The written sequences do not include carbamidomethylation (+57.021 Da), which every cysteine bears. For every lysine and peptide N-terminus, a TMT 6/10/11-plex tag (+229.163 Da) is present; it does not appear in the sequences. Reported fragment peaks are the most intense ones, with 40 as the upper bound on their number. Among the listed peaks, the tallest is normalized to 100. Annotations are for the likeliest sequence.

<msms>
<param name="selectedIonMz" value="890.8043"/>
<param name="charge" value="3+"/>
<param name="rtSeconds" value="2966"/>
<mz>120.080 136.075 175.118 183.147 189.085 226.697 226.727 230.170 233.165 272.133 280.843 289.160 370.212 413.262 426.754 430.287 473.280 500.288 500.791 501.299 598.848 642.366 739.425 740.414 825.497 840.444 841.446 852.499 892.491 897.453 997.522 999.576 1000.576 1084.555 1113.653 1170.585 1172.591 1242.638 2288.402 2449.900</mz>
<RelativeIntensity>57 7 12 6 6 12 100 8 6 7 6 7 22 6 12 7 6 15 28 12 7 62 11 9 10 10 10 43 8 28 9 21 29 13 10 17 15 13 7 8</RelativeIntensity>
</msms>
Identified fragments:
ion	m/z
F immonium	120.080
Y immonium	136.075
y1	175.118
internal TS	189.085
whole tag	230.170
y2-NH3	272.133
y2	289.160
b2	430.287
y4	473.280
b4	642.366
b5	739.425
y7	840.444
y7 13C	841.446
b6	852.499
y8	897.453
b7	999.576
y11	1170.585
Best match: ISPDPIFLTSEASSVGGFYAINR
Probability correct: 0.99
Chemical formula: C119[13C]4H189N28[15N]O37
Calculated monoisotopic mass: 2669.3904 Da
Explained intensity: 47%
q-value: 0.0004
Precursor neutral mass: 2669.391 Da
Stretches of unproven order: I1-S2, P3-D4, L8-A12, S13-V15, G17-Y19, A20-I21

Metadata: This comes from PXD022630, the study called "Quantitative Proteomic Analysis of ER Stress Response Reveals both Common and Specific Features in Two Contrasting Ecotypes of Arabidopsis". The biological source of the sample is Arabidopsis thaliana. Sample conditions: material: whole seedlings. Enzyme: trypsin. Data were collected with HCD fragmentation on Q Exactive.